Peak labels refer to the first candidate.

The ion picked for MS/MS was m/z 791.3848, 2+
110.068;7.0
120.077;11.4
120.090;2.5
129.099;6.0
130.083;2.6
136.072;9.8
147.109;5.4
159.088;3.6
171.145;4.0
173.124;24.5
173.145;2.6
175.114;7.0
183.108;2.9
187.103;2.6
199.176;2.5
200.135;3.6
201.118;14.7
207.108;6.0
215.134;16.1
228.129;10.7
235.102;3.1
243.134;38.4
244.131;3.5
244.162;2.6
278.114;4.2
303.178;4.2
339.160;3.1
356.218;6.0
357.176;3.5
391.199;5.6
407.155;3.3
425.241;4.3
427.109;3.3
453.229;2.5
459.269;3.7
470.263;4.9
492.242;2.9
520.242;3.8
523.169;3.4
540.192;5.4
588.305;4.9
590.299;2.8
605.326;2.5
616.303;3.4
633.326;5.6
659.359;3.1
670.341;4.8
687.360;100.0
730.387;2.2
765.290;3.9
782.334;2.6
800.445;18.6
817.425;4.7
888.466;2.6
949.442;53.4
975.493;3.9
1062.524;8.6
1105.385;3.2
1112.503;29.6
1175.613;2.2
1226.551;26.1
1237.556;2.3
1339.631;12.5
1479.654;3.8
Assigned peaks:
m/z 243.134: b2
m/z 278.114: internal-NY
m/z 303.178: y2
m/z 356.218: b3
m/z 357.176: internal-ELN
m/z 391.199: internal-LNY
m/z 427.109: internal-NYC[+45.9877]
m/z 453.229: b4-NH3
m/z 459.269: y4
m/z 470.263: b4
m/z 520.242: internal-ELNY
m/z 540.192: internal-LNYC[+45.9877]
m/z 605.326: a5
m/z 616.303: b5-NH3
m/z 633.326: b5
m/z 670.341: y6-NH3
m/z 687.360: y6
m/z 765.290: b6-NH3
m/z 800.445: y7
m/z 949.442: y8
m/z 1112.503: y9
m/z 1226.551: y10
m/z 1339.631: y11
Call: LELNYC[+45.9877]IPMGVQR
ID confidence: 99%
Modified residues: methylthio (MMTS) blocking on C6 | Chemical formula: C68H112N18O19S3 | Precursor mass error: +2.4 ppm | Matched intensity: 61% | Backbone bonds with an ion: 8 of 12 | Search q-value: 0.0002 | Protein match: Sorting and assembly machinery component 50 homolog (Samm50, Q6AXV4) | Position in protein: 440-452 | Taxon: Rattus norvegicus | Stretches of unproven order: L1-E2, P8-M9, G10-V11, Q12-R13

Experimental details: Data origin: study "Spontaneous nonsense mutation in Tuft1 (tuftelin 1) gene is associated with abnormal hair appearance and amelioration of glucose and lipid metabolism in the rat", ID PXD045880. The sample material stems from Rattus norvegicus. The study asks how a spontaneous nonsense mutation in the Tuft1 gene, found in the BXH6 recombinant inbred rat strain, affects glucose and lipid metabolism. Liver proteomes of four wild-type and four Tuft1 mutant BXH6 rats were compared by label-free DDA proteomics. The sample: strain: BXH6 recombinant inbred; material: liver; genotype: wild type. The protein sample was treated with trypsin for digestion. Fragmentation: HCD; instrument: Orbitrap Exploris 480.